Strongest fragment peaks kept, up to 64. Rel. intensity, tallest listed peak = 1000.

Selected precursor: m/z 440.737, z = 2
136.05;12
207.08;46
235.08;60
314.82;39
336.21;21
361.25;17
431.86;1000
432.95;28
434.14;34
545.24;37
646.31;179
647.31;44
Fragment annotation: 361.25 -> y2; 545.24 -> y4; 646.31 -> y5; 235.08 -> b2; 336.21 -> b3; 314.82 -> y5-H2O 2+; 207.08 -> a2; 431.86 -> precursor-H2O 2+; 647.31 -> y5 isotope
Match: YATIAWR, 99%
PTMs: none | Molecular formula: C42H61N11O10 | Calculated monoisotopic mass: 879.4603 Da | Backbone bonds with an ion: 3 of 6 | Protein: Uncharacterized protein (A0A8W8KNR0) | Protein positions: 19-25

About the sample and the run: Sample origin: Magallana gigas. Sample details: material: gill mitochondria; extract: phosphoprotein-enriched mitochondrial proteins. Cleaved with trypsin. The fragment scans are low resolution (about ±0.5 m/z).